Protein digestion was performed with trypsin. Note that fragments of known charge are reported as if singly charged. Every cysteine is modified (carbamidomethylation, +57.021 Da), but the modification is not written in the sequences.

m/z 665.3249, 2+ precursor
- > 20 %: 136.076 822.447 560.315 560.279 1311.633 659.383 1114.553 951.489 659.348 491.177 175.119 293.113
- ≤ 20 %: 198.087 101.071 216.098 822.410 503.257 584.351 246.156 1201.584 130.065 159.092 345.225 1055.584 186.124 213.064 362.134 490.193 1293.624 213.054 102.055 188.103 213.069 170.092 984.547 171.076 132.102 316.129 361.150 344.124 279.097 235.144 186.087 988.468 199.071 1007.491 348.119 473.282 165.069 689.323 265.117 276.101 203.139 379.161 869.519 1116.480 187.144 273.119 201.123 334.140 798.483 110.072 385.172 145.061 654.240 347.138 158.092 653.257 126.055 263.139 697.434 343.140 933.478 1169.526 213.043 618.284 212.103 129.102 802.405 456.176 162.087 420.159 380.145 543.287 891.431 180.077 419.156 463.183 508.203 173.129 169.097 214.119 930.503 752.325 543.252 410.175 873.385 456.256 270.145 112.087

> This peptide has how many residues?
Length: 11 residues.

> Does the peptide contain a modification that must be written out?
No reportable modification.

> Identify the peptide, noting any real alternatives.
1. QSYEYVSQGLR (99%)

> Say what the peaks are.
101.07  a1
102.06  E immonium
112.09  R-NH3 immonium
136.08  Y immonium
158.09  y1-NH3
175.12  y1
186.09  internal QG
188.10  a2
198.09  b2-H2O
199.07  b2-NH3
216.10  b2
235.14  internal YV-CO
263.14  internal YV
265.12  internal YE-CO
273.12  internal SQG
293.11  internal YE
345.23  y3
361.15  b3-H2O
362.13  b3-NH3
379.16  b3
380.15  internal SYE
456.18  internal YEY
456.26  y4-NH3
473.28  y4
490.19  b4-H2O
491.18  b4-NH3
508.20  b4
543.29  y5-NH3
560.32  y5
653.26  b5-H2O
654.24  b5-NH3
659.38  y6
752.33  b6-H2O
822.45  y7
933.48  y8-H2O
951.49  y8
1114.55  y9
1201.58  y10

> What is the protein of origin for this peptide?
Ribulose bisphosphate carboxylase/oxygenase activase 1, chloroplastic (Q40460, Nicotiana tabacum), residues 114 to 124; number of other genes with the same peptide: 5.

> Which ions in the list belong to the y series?
y1, y3, y4, y5, y6, y7, y8, y9 and y10.

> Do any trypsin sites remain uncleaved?
Zero missed sites.